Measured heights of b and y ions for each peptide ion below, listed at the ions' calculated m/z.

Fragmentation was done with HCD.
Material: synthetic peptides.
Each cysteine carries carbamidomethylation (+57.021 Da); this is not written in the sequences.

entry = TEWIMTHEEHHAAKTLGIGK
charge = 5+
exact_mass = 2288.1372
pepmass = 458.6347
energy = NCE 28
[147.113,0.28] = y1+
[204.134,0.33] = y2+
[231.098,0.47] = b2+
[244.166,0.04] = y5++
[317.218,0.05] = y3+
[332.538,0.18] = y10+++
[374.240,0.39] = y4+
[378.224,0.04] = y11+++
[417.177,0.03] = b3+
[421.239,0.04] = y12+++
[429.774,0.16] = y9++
[487.324,0.18] = y5+
[498.303,0.34] = y10++
[509.939,0.37] = y14+++
[543.622,0.52] = y15+++
[566.833,0.13] = y11++
[587.302,1.00] = y16+++
[588.372,0.15] = y6+
[624.996,0.67] = y17+++
[631.354,0.11] = y12++
[695.875,0.26] = y13++
[716.466,0.09] = y7+
[764.405,0.16] = y14++
[787.504,0.14] = y8+
[814.929,0.27] = y15++
[858.541,0.15] = y9+
END

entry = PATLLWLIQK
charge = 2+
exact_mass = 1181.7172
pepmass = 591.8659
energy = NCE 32
[147.113,0.39] = y1+
[169.097,1.00] = b2+
[270.145,0.76] = b3+
[275.171,0.42] = y2+
[383.229,0.44] = b4+
[388.255,0.48] = y3+
[496.313,0.32] = b5+
[501.340,0.50] = y4+
[682.392,0.25] = b6+
[687.419,0.77] = y5+
[795.476,0.23] = b7+
[800.503,0.72] = y6+
[908.560,0.06] = b8+
[913.587,0.40] = y7+
[1014.635,0.91] = y8+
[1085.672,0.58] = y9+
END

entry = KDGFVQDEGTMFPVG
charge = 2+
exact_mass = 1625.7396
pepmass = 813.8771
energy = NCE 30
[175.108,0.05] = y2+
[244.129,0.02] = b2+
[272.160,1.00] = y3+
[419.229,0.14] = y4+
[448.219,0.02] = b4+
[539.246,0.02] = b10++
[547.287,0.05] = b5+
[604.766,0.01] = b11++
[675.346,0.03] = b6+
[790.373,0.04] = b7+
[919.416,0.03] = b8+
[976.437,0.02] = b9+
[1077.485,0.07] = b10+
[1208.525,0.14] = b11+
[1355.594,0.18] = b12+
END

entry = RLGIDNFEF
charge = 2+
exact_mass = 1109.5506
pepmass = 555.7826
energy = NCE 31
[166.086,0.66] = y1+
[270.192,0.03] = b2+
[278.166,0.02] = b5++
[295.129,0.02] = y2+
[327.214,0.04] = b3+
[408.722,0.06] = b7++
[440.298,0.19] = b4+
[555.325,0.47] = b5+
[669.368,1.00] = b6+
[816.436,0.58] = b7+
[945.479,0.68] = b8+
END

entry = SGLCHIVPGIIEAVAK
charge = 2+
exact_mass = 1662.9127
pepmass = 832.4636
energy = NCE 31
[147.113,0.18] = y1+
[218.150,0.38] = y2+
[258.145,0.08] = b3+
[317.218,0.10] = y3+
[388.255,0.17] = y4+
[418.175,0.09] = b4+
[517.298,0.15] = y5+
[517.776,0.20] = b10++
[555.234,0.54] = b5+
[574.318,0.16] = b11++
[623.880,0.08] = y12++
[630.382,0.10] = y6+
[638.840,0.34] = b12++
[668.318,0.81] = b6+
[674.358,0.20] = b13++
[767.387,1.00] = b7+
[897.540,0.95] = y9+
[921.461,0.10] = b9+
[996.609,0.54] = y10+
[1034.545,0.48] = b10+
[1109.693,0.25] = y11+
[1147.629,0.10] = b11+
[1246.752,0.15] = y12+
[1347.709,0.08] = b13+
[1446.777,0.07] = b14+
END

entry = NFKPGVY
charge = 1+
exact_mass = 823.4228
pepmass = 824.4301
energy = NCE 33
[182.081,0.04] = y1+
[262.119,0.36] = b2+
[281.150,0.14] = y2+
[338.171,0.04] = y3+
[390.214,0.13] = b3+
[435.224,1.00] = y4+
[487.266,0.04] = b4+
[563.319,0.32] = y5+
[643.356,0.19] = b6+
[710.387,0.05] = y6+
END

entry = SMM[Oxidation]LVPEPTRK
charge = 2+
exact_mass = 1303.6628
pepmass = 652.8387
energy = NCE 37
[147.113,0.04] = y1+
[219.080,0.05] = b2+
[366.115,0.40] = b3+
[479.199,0.12] = b4+
[501.314,0.21] = y4+
[578.268,0.02] = b5+
[630.357,0.02] = y5+
[727.410,1.00] = y6+
[826.478,0.11] = y7+
[939.562,0.12] = y8+
END

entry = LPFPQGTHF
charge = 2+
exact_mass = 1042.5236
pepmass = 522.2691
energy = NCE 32
[166.086,0.04] = y1+
[211.144,0.24] = b2+
[303.145,0.12] = y2+
[343.666,0.29] = y6++
[358.213,0.07] = b3+
[404.193,0.02] = y3+
[417.201,0.08] = y7++
[439.730,0.02] = b8++
[461.214,0.10] = y4+
[465.727,0.19] = y8++
[589.273,0.05] = y5+
[686.326,1.00] = y6+
[741.393,0.02] = b7+
[833.394,0.23] = y7+
[878.452,0.01] = b8+
[930.447,0.09] = y8+
END

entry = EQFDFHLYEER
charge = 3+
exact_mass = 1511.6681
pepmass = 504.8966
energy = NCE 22
[258.108,0.03] = b2+
[304.162,0.03] = y2+
[423.709,0.11] = y6++
[433.204,0.04] = y3+
[497.243,0.36] = y7++
[554.757,0.63] = y8++
[596.267,0.06] = y4+
[628.291,1.00] = y9++
[692.320,0.01] = y10++
[709.352,0.04] = y5+
END

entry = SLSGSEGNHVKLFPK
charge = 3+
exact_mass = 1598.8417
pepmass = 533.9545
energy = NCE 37
[147.113,0.14] = y1+
[201.123,0.34] = b2+
[244.166,1.00] = y2+
[288.155,0.03] = b3+
[391.234,0.18] = y3+
[434.774,0.03] = y7++
[491.795,0.02] = y8++
[504.318,0.05] = y4+
[520.306,0.07] = y9++
[584.827,0.03] = y10++
[628.343,0.06] = y11++
[632.413,0.09] = y5+
[656.854,0.10] = y12++
[700.370,0.26] = y13++
[731.481,0.06] = y6+
[868.540,0.04] = y7+
[982.583,0.02] = y8+
[1039.605,0.03] = y9+
END

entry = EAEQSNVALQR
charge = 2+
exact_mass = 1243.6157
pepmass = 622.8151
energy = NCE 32
[175.119,0.21] = y1+
[201.087,0.22] = b2+
[303.178,0.30] = y2+
[330.130,0.08] = b3+
[416.262,0.39] = y3+
[458.188,0.02] = b4+
[458.254,0.02] = y8++
[487.299,1.00] = y4+
[545.220,0.02] = b5+
[586.367,0.33] = y5+
[659.263,0.01] = b6+
[700.410,0.44] = y6+
[758.332,0.01] = b7+
[787.442,0.94] = y7+
[915.501,0.36] = y8+
[1044.543,0.16] = y9+
[1115.580,0.01] = y10+
END

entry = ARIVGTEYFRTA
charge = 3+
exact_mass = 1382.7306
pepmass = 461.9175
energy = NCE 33
[191.103,0.05] = y2+
[228.146,0.02] = b2+
[247.640,0.04] = y4++
[299.687,0.02] = b6++
[329.171,0.06] = y5++
[341.230,0.08] = b3+
[347.204,0.26] = y3+
[364.208,0.02] = b7++
[440.298,0.04] = b4+
[494.272,1.00] = y4+
[497.319,0.18] = b5+
[598.367,0.26] = b6+
[657.336,0.88] = y5+
[727.410,0.42] = b7+
[786.378,0.17] = y6+
[887.426,0.01] = y7+
[890.473,0.03] = b8+
[944.447,0.03] = y8+
[1043.516,0.02] = y9+
END